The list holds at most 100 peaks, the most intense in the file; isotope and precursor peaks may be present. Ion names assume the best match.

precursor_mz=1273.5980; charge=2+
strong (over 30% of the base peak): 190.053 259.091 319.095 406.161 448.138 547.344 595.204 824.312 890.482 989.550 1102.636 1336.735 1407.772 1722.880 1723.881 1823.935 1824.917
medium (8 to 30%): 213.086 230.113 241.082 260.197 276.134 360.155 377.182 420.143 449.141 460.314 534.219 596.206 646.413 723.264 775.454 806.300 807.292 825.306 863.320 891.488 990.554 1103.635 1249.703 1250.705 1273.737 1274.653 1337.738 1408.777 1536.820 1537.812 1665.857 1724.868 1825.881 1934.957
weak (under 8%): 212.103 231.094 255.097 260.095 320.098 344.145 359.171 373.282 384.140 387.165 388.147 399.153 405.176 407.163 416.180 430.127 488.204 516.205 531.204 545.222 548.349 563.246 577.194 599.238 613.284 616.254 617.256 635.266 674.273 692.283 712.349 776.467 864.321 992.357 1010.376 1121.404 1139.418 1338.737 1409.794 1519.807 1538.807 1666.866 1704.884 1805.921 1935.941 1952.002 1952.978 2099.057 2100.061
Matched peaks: 260.197 -> y(2); 373.282 -> y(3); 460.314 -> y(4); 547.344 -> y(5); 646.413 -> y(6); 775.454 -> y(7); 890.482 -> y(8); 989.550 -> y(9); 1102.636 -> y(10); 1249.703 -> y(11); 1336.735 -> y(12); 1407.772 -> y(13); 1536.820 -> y(14); 1665.857 -> y(15); 1722.880 -> y(16); 1823.935 -> y(17); 2099.057 -> y(19); 190.053 -> b(1); 319.095 -> b(2); 448.138 -> b(3); 595.204 -> b(4); 723.264 -> b(5); 824.312 -> b(6); 1010.376 -> b(8); 1139.418 -> b(9); 1805.921 -> y(17)-H2O; 1934.957 -> y(18)-NH3; 255.097 -> b(2)-CH4SO; 384.140 -> b(3)-CH4SO; 430.127 -> b(3)-H2O; 531.204 -> b(4)-CH4SO; 577.194 -> b(4)-H2O; 806.300 -> b(6)-H2O; 807.292 -> b(6)-NH3; 863.320 -> b(7)-H2O; 992.357 -> b(8)-H2O; 1121.404 -> b(9)-H2O; 420.143 -> a(3); 212.103 -> internal QT-H2O; 230.113 -> internal QT; 241.082 -> internal EE-H2O; 259.091 -> internal EE; 276.134 -> internal FQ; 344.145 -> internal VDE; 359.171 -> internal FQT-H2O; 377.182 -> internal FQT; 387.165 -> internal EFQ-H2O; 388.147 -> internal EEF-H2O; 405.176 -> internal EFQ; 406.161 -> internal EEF; 416.180 -> internal QTGE; 534.219 -> internal EEFQ; 260.095 -> internal EE iso1; 320.098 -> b(2) iso1; 407.163 -> internal EEF iso1; 449.141 -> b(3) iso1; 548.349 -> y(5) iso1; 596.206 -> b(4) iso1; 864.321 -> b(7)-H2O iso1; 891.488 -> y(8) iso1; 990.554 -> y(9) iso1; 1103.635 -> y(10) iso1; 1250.705 -> y(11) iso1; 1337.738 -> y(12) iso1; 1338.737 -> y(12) iso2; 1408.777 -> y(13) iso1; 1537.812 -> y(14) iso1; 1538.807 -> y(14) iso2; 1666.866 -> y(15) iso1; 1723.881 -> y(16) iso1; 2100.061 -> y(19) iso1
Suggested sequence: (+42.01)-M(+15.99)EEFQTGEEASFLVDEVSSIIK
Estimated probability: 99%
PTMs: acetylation on the N-terminus and oxidation on M1
Elemental formula: C111H172N24O42S
Theoretical neutral mass: 2545.1782 Da
Mass error: +1.3 ppm
Matched intensity: 85%
Bonds covered: 20 of 21
Organism: Taeniopygia guttata

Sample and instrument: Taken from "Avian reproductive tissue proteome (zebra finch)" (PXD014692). The sample analysed here came from Taeniopygia guttata. Sample conditions: run type: fraction series; extract: RIPA buffer protein extract, SDS-PAGE in-gel tryptic digest. Digestion of the proteins employed trypsin. Instrument used: Q Exactive. Fragmentation used: HCD.